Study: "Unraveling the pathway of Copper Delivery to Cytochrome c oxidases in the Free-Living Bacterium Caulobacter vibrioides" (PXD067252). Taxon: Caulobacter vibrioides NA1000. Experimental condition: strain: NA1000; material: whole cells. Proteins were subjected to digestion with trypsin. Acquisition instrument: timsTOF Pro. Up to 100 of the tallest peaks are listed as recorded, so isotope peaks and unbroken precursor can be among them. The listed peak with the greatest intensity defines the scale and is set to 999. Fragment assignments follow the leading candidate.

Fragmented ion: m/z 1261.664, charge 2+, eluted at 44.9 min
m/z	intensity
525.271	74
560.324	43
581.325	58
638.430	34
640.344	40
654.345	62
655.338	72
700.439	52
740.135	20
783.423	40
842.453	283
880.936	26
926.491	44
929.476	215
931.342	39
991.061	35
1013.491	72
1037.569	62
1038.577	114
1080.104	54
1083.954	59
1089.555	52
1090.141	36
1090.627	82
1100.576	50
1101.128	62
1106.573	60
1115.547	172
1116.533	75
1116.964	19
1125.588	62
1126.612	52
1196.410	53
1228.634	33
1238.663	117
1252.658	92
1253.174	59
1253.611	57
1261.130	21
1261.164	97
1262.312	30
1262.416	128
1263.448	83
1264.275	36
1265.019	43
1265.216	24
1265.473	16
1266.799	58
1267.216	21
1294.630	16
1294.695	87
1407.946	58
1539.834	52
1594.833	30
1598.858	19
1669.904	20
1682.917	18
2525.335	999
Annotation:
560.324	y6
842.453	y9
929.476	y10
1115.547	y12
1228.634	y13
1598.858	y17
1669.904	y18
654.345	b7
1037.569	b11
1294.695	b14
926.491	y20-NH3^2
1106.573	b12-H2O
1252.658	parent-H2O^2
Hits:
1. APATAIEQAALSGLLGESPNAAAAATR: 0.90
Modifications: none
Formula: C107H180N32O38
Calculated mass: 2521.3136 Da
Matched intensity: 27%
Cleavages seen: 9 of 26
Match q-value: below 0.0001
Source protein: DNA gyrase subunit B (gyrB, B8GXQ0)
Position in protein: 617-643
Neutral mass: 2521.313 Da
Order not fixed by the main ion series: A1-E7, Q8-A9, S12-L14, G16-E17, P19-A21, A22-R27